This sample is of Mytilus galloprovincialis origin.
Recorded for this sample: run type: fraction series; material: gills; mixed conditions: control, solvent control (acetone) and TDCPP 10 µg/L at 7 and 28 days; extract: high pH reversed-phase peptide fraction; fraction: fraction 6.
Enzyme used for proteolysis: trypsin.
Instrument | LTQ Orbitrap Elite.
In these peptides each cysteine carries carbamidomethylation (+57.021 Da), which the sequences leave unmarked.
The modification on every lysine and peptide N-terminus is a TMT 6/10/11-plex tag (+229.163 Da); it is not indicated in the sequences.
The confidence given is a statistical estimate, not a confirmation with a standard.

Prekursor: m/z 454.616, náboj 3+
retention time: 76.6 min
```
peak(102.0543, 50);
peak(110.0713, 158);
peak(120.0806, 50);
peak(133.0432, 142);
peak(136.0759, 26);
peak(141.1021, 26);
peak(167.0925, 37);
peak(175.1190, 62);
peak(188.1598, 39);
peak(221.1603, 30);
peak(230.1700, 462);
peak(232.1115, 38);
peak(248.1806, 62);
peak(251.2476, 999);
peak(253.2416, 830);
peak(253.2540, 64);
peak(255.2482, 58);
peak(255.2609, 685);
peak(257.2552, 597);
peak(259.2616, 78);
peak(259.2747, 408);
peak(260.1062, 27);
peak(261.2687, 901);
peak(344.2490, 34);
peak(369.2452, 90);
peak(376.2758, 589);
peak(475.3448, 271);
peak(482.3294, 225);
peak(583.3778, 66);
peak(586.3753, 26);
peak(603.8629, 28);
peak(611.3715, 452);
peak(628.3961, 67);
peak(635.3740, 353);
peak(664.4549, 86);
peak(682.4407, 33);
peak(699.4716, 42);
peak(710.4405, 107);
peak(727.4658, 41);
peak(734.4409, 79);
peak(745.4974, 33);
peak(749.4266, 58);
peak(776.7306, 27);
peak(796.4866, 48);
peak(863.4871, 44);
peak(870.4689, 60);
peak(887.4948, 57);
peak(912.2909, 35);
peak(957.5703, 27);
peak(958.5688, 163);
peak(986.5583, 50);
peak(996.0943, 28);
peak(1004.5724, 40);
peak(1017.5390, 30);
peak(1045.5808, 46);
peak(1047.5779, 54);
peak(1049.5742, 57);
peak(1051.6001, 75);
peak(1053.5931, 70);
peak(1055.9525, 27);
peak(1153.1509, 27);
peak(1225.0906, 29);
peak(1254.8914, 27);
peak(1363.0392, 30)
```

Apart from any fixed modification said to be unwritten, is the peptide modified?
No, nothing to report.

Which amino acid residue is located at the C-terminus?
That is lysine (K).

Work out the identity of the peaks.
376.2758 = y1 +K | 475.3448 = y2 +V | 635.3740 = y3 +C | 734.4409 = y4 +V | 863.4871 = y5 +E | 628.3961 = b3 +RLE | 727.4658 = b4 +V | 887.4948 = b5 +C | 986.5583 = b6 +V | 958.5688 = y6-H2O | 482.3294 = b2-NH3 | 611.3715 = b3-NH3 | 710.4405 = b4-NH3 | 870.4689 = b5-NH3 | 699.4716 = a4 | 102.0543 = E immonium | 133.0432 = C(cam) immonium | 230.1700 = whole tag

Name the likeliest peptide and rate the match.
RLEVCVK, 99%

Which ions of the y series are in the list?
y1, y2, y3, y4 and y5.